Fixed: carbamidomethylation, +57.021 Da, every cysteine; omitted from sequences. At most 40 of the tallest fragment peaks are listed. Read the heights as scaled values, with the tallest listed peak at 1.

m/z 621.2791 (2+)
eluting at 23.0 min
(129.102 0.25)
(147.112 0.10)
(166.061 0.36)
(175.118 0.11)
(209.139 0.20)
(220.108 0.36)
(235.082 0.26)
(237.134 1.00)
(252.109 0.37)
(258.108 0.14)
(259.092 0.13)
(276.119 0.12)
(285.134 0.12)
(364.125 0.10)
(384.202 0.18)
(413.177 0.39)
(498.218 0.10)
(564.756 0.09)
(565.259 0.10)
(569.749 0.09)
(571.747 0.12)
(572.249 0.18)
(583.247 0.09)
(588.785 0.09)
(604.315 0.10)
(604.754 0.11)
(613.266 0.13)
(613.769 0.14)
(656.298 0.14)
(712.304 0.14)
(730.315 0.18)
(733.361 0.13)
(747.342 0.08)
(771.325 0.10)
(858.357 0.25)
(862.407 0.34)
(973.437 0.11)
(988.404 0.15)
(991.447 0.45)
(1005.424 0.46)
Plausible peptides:
1. VHFSDGSVHQE: 99%
Modifications: none
Chemical formula: C53H76N16O19
Mass error: -2.9 ppm
Cleavages seen: 8 of 10
From protein: DUF3570 domain-containing protein (Fjoh_4468, A5FBF5)
Residues: 237-247
Measured neutral mass: 1240.544 Da
Ion assignments: a2+ (209.139) | b2+ (237.134) | y2-H2O+ (258.108) | y2-NH3+ (259.092) | y2+ (276.119) | HF internal (285.134) | b3+ (384.202) | y3+ (413.177) | y10++ (571.747) | y6+ (656.298) | b7-H2O+ (712.304) | b7+ (730.315) | y7+ (771.325) | y8+ (858.357) | y9-NH3+ (988.404) | y9+ (1005.424)

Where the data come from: Species: Flavobacterium johnsoniae UW101. Sample details: strain: UW101; extract: SDS-PAGE gel bands, trypsin digest. For digestion, trypsin was used. Tandem mass spectra were obtained on Orbitrap Fusion Lumos.